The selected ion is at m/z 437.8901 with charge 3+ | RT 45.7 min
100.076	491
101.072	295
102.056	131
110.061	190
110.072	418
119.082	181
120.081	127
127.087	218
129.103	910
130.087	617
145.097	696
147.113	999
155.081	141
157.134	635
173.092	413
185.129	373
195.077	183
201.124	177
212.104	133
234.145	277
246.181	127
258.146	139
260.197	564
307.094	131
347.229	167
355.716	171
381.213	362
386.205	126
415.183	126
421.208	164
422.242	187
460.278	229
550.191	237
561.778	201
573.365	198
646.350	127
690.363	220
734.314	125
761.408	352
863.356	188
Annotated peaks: {"y1": 147.113, "y2": 260.197, "y4": 460.278, "y5": 573.365, "y6 2+": 355.716, "b2": 173.092, "y1-H2O": 129.103, "y1-NH3": 130.087, "y10-NH3 2+": 561.778, "b2-H2O": 155.081, "a2": 145.097, "Q immonium": 101.072, "E immonium": 102.056, "H immonium": 110.072}
Candidate: ATQDDAHLAELK
Conf.: very high, 99%
Alternatives: none found
Modified residues: none
Monoisotopic mass: 1310.6466 Da
Backbone bonds with an ion: 6 of 11
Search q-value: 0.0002
Protein match: Small ribosomal subunit protein uS19 (rps-15, Q9XVP0)
Position in protein: 2-13
Taxon: Caenorhabditis elegans
Measured neutral mass: 1310.648 Da

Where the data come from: The study's record names Caenorhabditis elegans and Homo sapiens. Proteolytic enzyme: trypsin. These are HCD spectra acquired on Q Exactive HF.